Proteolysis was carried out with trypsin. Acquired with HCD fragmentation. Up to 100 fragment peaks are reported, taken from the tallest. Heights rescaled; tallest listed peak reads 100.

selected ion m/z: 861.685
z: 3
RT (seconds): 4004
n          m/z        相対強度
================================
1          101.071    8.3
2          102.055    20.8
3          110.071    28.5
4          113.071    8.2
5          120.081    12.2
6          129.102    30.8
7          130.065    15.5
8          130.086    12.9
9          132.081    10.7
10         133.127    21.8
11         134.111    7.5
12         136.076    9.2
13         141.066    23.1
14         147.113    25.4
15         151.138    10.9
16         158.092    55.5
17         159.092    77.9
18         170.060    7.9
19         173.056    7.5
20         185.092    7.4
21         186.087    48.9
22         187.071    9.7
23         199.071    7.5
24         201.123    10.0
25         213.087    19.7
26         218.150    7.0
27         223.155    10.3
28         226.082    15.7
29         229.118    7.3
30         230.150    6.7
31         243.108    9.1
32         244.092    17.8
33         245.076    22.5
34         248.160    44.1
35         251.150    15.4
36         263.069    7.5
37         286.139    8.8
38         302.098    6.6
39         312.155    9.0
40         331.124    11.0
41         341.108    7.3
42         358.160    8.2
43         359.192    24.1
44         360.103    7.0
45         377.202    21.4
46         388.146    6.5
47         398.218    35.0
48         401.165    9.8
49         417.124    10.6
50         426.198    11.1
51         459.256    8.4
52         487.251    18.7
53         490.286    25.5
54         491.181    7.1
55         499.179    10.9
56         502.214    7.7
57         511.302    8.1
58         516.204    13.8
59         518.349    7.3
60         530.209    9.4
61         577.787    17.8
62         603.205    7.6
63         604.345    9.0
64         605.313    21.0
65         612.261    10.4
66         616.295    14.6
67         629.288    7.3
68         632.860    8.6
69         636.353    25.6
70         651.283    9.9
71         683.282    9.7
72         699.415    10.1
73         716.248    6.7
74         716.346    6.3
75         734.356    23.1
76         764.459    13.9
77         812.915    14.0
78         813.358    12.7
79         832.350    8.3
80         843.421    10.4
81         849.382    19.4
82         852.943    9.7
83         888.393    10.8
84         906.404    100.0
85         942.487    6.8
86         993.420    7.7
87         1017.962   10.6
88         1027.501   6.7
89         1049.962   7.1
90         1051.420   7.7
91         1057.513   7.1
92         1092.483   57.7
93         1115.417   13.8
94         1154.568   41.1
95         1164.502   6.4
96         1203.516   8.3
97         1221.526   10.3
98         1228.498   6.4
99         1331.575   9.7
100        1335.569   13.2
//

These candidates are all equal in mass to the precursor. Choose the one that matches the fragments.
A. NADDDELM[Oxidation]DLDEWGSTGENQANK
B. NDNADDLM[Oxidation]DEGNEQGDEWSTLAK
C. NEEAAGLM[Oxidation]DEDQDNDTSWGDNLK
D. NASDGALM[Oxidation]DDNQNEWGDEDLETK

Answer: D
How many b and y ions does each candidate match? 3 for A, 2 for B, 3 for C and 15 for D.

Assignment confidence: very strong
Peak assignments: imm(Q) (101.071) | imm(E) (102.055) | y1-H2O (129.102) | y1-NH3 (130.086) | y1 (147.113) | a2 (158.092) | imm(W) (159.092) | DG internal (173.056) | b2 (186.087) | DL-CO internal (201.123) | NE-H2O internal (226.082) | DL internal (229.118) | y2-H2O (230.150) | NQ internal (243.108) | NE internal (244.092) | DE internal (245.076) | y2 (248.160) | M[Oxidation]D internal (263.069) | GDE internal (302.098) | ASDG internal (331.124) | EDL internal (358.160) | y3-H2O (359.192) | DED internal (360.103) | y3 (377.202) | b4 (388.146) | GDED internal (417.124) | y4 (490.286) | LM[Oxidation]DD internal (491.181) | b6-NH3 (499.179) | b6 (516.204) | y5 (605.313) | b7-NH3 (612.261) | b7 (629.288) | y6-H2O (716.346) | y6 (734.356) | y7-NH3 (832.350) | y7 (849.382) | y8-H2O (888.393) | y8 (906.404) | y9 (1092.483) | y10-H2O (1203.516) | y10 (1221.526) | y11 (1335.569)